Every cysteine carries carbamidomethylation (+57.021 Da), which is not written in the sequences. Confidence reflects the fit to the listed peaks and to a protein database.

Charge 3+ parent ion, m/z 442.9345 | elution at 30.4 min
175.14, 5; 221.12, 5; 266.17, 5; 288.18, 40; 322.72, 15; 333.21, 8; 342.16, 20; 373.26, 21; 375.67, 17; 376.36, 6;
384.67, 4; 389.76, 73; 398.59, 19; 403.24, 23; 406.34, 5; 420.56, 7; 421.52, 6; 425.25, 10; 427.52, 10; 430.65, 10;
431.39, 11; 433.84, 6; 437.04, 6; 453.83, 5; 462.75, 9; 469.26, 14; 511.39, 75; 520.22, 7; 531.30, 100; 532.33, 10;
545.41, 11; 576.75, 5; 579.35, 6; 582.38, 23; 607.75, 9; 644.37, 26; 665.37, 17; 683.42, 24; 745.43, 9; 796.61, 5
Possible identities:
1. RLGAALTIQDLR - confident, 99%
Modifications: none
Molecular formula: C57H103N19O17
Theoretical neutral mass: 1325.7779 Da
Matched intensity: 80%
Source protein: Putative L-lactate dehydrogenase (lldD, P9WND5)
Order taken from the database: R1-A5
Annotated peaks:
175.14 y1
266.17 y4 2+
288.18 y2
322.72 y5 2+
333.21 b7-H2O 2+
342.16 b7 2+
373.26 y6 2+
389.76 b8-H2O 2+
398.59 b8 2+
403.24 y3
437.04 precursor-H2O 3+
453.83 b9-H2O 2+
462.75 b9 2+
469.26 b5
511.39 b10-H2O 2+
531.30 y4
532.33 y4 13C
582.38 b6
644.37 y5
665.37 b7-H2O
683.42 b7
745.43 y6
796.61 b8

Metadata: The sample analysed here came from Mycobacterium tuberculosis variant bovis BCG. Sample details: strain: BCG; material: membrane vesicles; extract: SDS-PAGE in-gel tryptic digest. Proteins were proteolysed with trypsin. Note that the instrument was LTQ Orbitrap Velos Pro. Fragment m/z values are accurate only to about 0.5.